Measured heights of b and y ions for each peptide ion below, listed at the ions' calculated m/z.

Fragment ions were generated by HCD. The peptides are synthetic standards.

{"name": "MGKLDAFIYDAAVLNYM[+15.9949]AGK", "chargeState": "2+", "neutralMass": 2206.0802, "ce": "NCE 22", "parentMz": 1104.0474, "MZ": [204.134, 275.171, 317.164, 422.207, 430.248, 545.275, 585.270, 616.312, 699.313, 763.381, 812.397, 876.465, 911.466, 982.503, 1002.484, 1010.016, 1030.995, 1038.527, 1039.528, 1053.540, 1168.567, 1225.592, 1296.629, 1331.630, 1395.698, 1444.714, 1508.782, 1591.782, 1622.825, 1662.820, 1777.847], "intensity": [1081, 1052, 1446, 1714, 1898, 4904, 1539, 5288, 4575, 6220, 5878, 9999, 3733, 3418, 1153, 2007, 984, 670, 4194, 6620, 3899, 3217, 1743, 9164, 4326, 5058, 2208, 3435, 1540, 2110, 1435], "ann": ["y2", "y3", "b3", "y4", "b4", "b5", "y5", "b6", "y6", "b7", "y7", "b8", "y8", "y9", "b18(2+)", "y18(2+)", "b19(2+)", "y19(2+)", "b9", "y10", "y11", "b11", "b12", "y12", "b13", "y13", "b14", "y14", "b15", "y15", "y16"]}

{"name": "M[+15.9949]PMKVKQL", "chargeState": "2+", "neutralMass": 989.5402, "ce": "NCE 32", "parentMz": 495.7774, "MZ": [132.102, 245.095, 260.160, 366.201, 373.733, 376.136, 388.255, 422.260, 430.230, 487.324, 504.231, 603.299, 615.419, 731.394, 746.459, 843.512], "intensity": [4621, 5331, 5976, 1533, 1124, 4975, 7094, 9999, 9721, 4008, 2176, 5629, 6943, 4177, 6362, 9184], "ann": ["y1", "b2", "y2", "b6(2+)", "y6(2+)", "b3", "y3", "y7(2+)", "b7(2+)", "y4", "b4", "b5", "y5", "b6", "y6", "y7"]}

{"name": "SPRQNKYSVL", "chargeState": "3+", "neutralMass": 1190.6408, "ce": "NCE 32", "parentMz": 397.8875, "MZ": [132.102, 185.092, 231.170, 292.151, 341.193, 356.198, 437.730, 469.252, 481.246, 504.285, 530.780, 552.812, 583.295, 711.390, 723.404, 874.453], "intensity": [9999, 400, 311, 345, 1143, 1553, 2746, 885, 3481, 171, 450, 163, 4694, 3940, 198, 659], "ann": ["y1", "b2", "y2", "b5(2+)", "b3", "b6(2+)", "b7(2+)", "b4", "b8(2+)", "y8(2+)", "b9(2+)", "y9(2+)", "b5", "b6", "y6", "b7"]}

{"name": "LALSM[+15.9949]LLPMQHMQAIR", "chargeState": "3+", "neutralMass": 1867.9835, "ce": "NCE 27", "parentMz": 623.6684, "MZ": [175.119, 185.128, 298.213, 378.203, 487.299, 532.280, 556.279, 612.821, 618.339, 669.363, 742.880, 786.396, 842.938, 878.457, 1111.550], "intensity": [1653, 4397, 553, 501, 456, 1421, 9999, 4233, 436, 2346, 3772, 8193, 3095, 1723, 4179], "ann": ["y1", "b2", "b3", "y6(2+)", "y4", "b5", "y9(2+)", "y10(2+)", "y5", "y11(2+)", "y12(2+)", "y13(2+)", "y14(2+)", "y15(2+)", "y9"]}

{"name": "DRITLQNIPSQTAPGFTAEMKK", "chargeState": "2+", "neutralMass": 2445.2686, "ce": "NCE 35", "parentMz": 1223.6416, "MZ": [147.113, 272.135, 275.208, 406.248, 486.267, 535.291, 599.351, 606.328, 684.367, 707.376, 719.886, 727.410, 841.453, 854.444, 911.466, 954.537, 1008.518, 1051.589, 1079.555, 1138.621, 1150.589, 1166.128, 1180.603, 1266.680, 1367.728, 1438.765, 1492.746], "intensity": [1054, 539, 4387, 3527, 718, 2175, 755, 1654, 660, 1966, 341, 1485, 4299, 846, 866, 9999, 7558, 465, 1231, 774, 359, 2505, 851, 872, 1163, 3945, 1250], "ann": ["y1", "b2", "y2", "y3", "b4", "y4", "b5", "y5", "b12(2+)", "y6", "b13(2+)", "b6", "b7", "y7", "y8", "b8", "y9", "b9", "y10", "b10", "b21(2+)", "y21(2+)", "y11", "b11", "b12", "b13", "y14"]}

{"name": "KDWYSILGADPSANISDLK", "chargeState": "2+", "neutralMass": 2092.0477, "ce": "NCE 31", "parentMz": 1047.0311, "MZ": [147.113, 244.129, 260.197, 375.224, 430.208, 462.256, 575.340, 593.272, 680.304, 689.383, 760.420, 793.388, 816.407, 906.472, 944.505, 963.493, 1034.531, 1059.532, 1130.569, 1149.557, 1187.590, 1300.674, 1413.758, 1500.790, 1833.865, 1849.933], "intensity": [1164, 1323, 2308, 597, 1367, 2318, 812, 1344, 936, 1152, 875, 3037, 369, 2025, 9999, 444, 876, 1570, 935, 2296, 4748, 3725, 640, 1251, 328, 310], "ann": ["y1", "b2", "y2", "y3", "b3", "y4", "y5", "b4", "b5", "y6", "y7", "b6", "b15(2+)", "b7", "y9", "b8", "b9", "y10", "y11", "b10", "y12", "y13", "y14", "y15", "b17", "y17"]}

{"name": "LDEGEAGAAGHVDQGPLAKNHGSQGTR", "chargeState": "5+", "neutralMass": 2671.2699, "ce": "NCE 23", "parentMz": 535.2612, "MZ": [229.118, 358.161, 422.562, 441.569, 484.255, 528.271, 544.225, 555.620, 605.300, 620.314, 633.339, 643.993, 661.850, 667.672, 686.679, 710.358, 753.372, 772.379], "intensity": [9999, 2281, 1059, 647, 1626, 2998, 592, 923, 1673, 2235, 1299, 3838, 1082, 2649, 9760, 9521, 1544, 5947], "ann": ["b2", "b3", "y12(3+)", "y13(3+)", "y14(3+)", "y10(2+)", "b5", "y16(3+)", "y6", "y18(3+)", "y12(2+)", "y19(3+)", "y13(2+)", "y20(3+)", "y21(3+)", "y22(3+)", "y23(3+)", "y24(3+)"]}

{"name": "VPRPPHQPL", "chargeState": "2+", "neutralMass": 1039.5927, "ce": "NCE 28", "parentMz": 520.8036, "MZ": [132.102, 229.155, 342.701, 353.230, 406.730, 471.269, 684.394, 688.378, 812.453], "intensity": [502, 9999, 1014, 785, 6894, 1351, 3195, 1063, 9901], "ann": ["y1", "y2", "b6(2+)", "b3", "b7(2+)", "y8(2+)", "b6", "y6", "b7"]}

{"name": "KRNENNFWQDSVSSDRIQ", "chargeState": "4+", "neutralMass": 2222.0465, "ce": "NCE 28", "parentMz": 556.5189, "MZ": [147.076, 260.160, 266.148, 309.664, 353.180, 363.846, 378.691, 402.714, 406.532, 416.262, 444.874, 452.225, 473.885, 531.289, 535.918, 545.265, 609.294, 618.321, 655.305, 666.808, 693.000, 705.353, 710.324, 759.858, 803.374, 804.421, 891.453, 903.443, 1089.522], "intensity": [1443, 203, 78, 267, 1398, 469, 92, 219, 235, 413, 337, 1046, 536, 1764, 595, 1731, 1435, 3022, 454, 4145, 128, 9999, 4892, 884, 105, 948, 145, 167, 182], "ann": ["y1", "y2", "y4(2+)", "y5(2+)", "y6(2+)", "b8(3+)", "b6(2+)", "y7(2+)", "b9(3+)", "y3", "b10(3+)", "b7(2+)", "b11(3+)", "y4", "b13(3+)", "b8(2+)", "b9(2+)", "y5", "b16(3+)", "b10(2+)", "b17(3+)", "y6", "b11(2+)", "b12(2+)", "b13(2+)", "y7", "y8", "b7", "b8"]}

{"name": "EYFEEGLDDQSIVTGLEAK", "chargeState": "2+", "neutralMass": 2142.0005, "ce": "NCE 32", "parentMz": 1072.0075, "MZ": [147.113, 218.150, 293.113, 347.193, 440.182, 460.277, 517.298, 569.224, 618.346, 698.267, 717.414, 755.288, 830.498, 868.372, 917.530, 983.399, 1045.589, 1160.616, 1226.485, 1275.643, 1313.517, 1388.727, 1445.748, 1574.791, 1703.833, 1850.902], "intensity": [877, 3093, 6713, 2312, 2013, 1214, 5532, 1274, 9999, 442, 7280, 574, 2004, 441, 3552, 154, 2047, 2571, 119, 5390, 150, 1422, 5248, 2145, 862, 186], "ann": ["y1", "y2", "b2", "y3", "b3", "y4", "y5", "b4", "y6", "b5", "y7", "b6", "y8", "b7", "y9", "b8", "y10", "y11", "b10", "y12", "b11", "y13", "y14", "y15", "y16", "y17"]}

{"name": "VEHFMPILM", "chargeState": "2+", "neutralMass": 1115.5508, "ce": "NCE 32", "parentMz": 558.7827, "MZ": [150.058, 263.142, 322.647, 366.177, 371.173, 473.279, 513.246, 644.286, 741.339, 854.423, 967.507], "intensity": [8085, 5629, 363, 3911, 1640, 577, 6855, 9999, 3161, 7035, 959], "ann": ["y1", "y2", "b5(2+)", "b3", "b6(2+)", "y4", "b4", "b5", "b6", "b7", "b8"]}

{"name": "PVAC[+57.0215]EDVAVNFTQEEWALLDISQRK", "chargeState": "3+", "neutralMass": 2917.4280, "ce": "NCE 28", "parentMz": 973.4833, "MZ": [147.113, 197.128, 268.166, 428.196, 431.272, 518.305, 557.239, 631.389, 672.266, 746.416, 771.334, 842.371, 858.949, 859.500, 941.440, 972.584, 989.505, 1039.039, 1043.621, 1074.558, 1181.605, 1229.700, 1246.127, 1326.142, 1358.743, 1361.661], "intensity": [1957, 7944, 3086, 2275, 1166, 3054, 1534, 3620, 2499, 4177, 1963, 3996, 1787, 3405, 7543, 2484, 5864, 3376, 4604, 6152, 3171, 3442, 2688, 4748, 2910, 9999], "ann": ["y1", "b2", "b3", "b4", "y3", "y4", "b5", "y5", "b6", "y6", "b7", "b8", "y14(2+)", "y7", "b9", "y8", "y16(2+)", "y17(2+)", "y9", "y18(2+)", "y20(2+)", "y10", "y21(2+)", "y22(2+)", "y11", "y23(2+)"]}

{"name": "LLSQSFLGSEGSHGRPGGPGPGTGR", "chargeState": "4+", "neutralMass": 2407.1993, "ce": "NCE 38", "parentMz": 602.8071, "MZ": [175.119, 227.175, 232.140, 244.135, 314.207, 333.188, 390.210, 401.543, 426.720, 430.553, 449.561, 487.262, 492.575, 504.770, 521.585, 533.281, 540.593, 544.284, 578.287, 601.810, 627.310, 641.322, 641.337, 645.327, 656.321, 673.837, 698.358, 738.359, 755.379, 781.875, 810.385, 852.432, 866.927, 940.462, 983.978], "intensity": [901, 1952, 141, 119, 209, 97, 103, 430, 137, 131, 291, 463, 157, 246, 543, 1636, 1305, 324, 785, 1518, 250, 442, 442, 773, 136, 4006, 248, 1550, 175, 2331, 9999, 2208, 4646, 1514, 2551], "ann": ["y1", "b2", "y2", "y5(2+)", "b3", "y3", "y4", "y13(3+)", "y10(2+)", "y14(3+)", "y15(3+)", "y5", "y16(3+)", "y11(2+)", "y17(3+)", "y12(2+)", "y18(3+)", "y6", "y19(3+)", "y13(2+)", "y20(3+)", "b20(3+)", "y7", "y14(2+)", "y21(3+)", "y15(2+)", "y8", "y16(2+)", "y9", "y17(2+)", "y18(2+)", "y10", "y19(2+)", "y20(2+)", "y21(2+)"]}